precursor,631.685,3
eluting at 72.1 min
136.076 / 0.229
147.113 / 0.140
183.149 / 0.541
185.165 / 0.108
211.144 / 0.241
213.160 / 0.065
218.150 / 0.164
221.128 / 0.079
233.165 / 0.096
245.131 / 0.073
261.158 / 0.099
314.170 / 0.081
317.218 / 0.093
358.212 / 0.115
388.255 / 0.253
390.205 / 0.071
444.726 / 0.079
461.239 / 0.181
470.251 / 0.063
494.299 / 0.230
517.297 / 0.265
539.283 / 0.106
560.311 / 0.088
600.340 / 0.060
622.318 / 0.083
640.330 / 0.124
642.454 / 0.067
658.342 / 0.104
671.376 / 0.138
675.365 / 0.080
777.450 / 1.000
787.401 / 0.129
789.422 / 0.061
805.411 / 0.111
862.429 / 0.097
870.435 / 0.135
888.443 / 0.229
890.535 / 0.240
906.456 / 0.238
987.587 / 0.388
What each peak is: 147.113 = y_1 +K; 218.150 = y_2 +A; 317.218 = y_3 +V; 388.255 = y_4 +A; 517.297 = y_5 +E; 777.450 = y_7 +FL; 890.535 = y_8 +I; 987.587 = y_9 +P; 494.299 = y_9(2+); 658.342 = b_6; 805.411 = b_7 +F; 906.456 = b_8 +T; 539.283 = b_5-H2O; 640.330 = b_6-H2O; 787.401 = b_7-H2O; 888.443 = b_8-H2O; 444.726 = b_8-H2O(2+); 183.149 = internal PI-CO; 211.144 = internal PI; 233.165 = internal IF-CO; 261.158 = internal IF; 314.170 = internal LEA; 358.212 = internal PIF; 390.205 = internal FLE; 461.239 = internal FLEA; 600.340 = internal PIFLE; 671.376 = internal PIFLEA
Suggested sequence: EGEKLTFTPIFLEAVAK
Estimated probability: 99%
Mods: none; Chemical formula: C89H141N19O26; Theoretical neutral mass: 1892.0295 Da; Bond coverage: 10 of 16; Residues the ladder does not order: E1-T6, F11-L12

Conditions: The specimen is from Maribacter sp. MAR_2009_72. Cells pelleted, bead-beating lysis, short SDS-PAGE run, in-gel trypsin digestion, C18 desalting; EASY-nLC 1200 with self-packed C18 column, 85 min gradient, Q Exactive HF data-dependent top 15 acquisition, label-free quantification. Recorded for this sample: strain: MAR_2009_72 (DSM 29384); material: cells; medium: HaHa_100V with 0.3 g/L casamino acids; treatment: galactose; dose: 2 g/L; time: harvest at OD600 0.25. The enzyme used for digestion was trypsin. MS instrument: Q Exactive HF | fragmentation: HCD.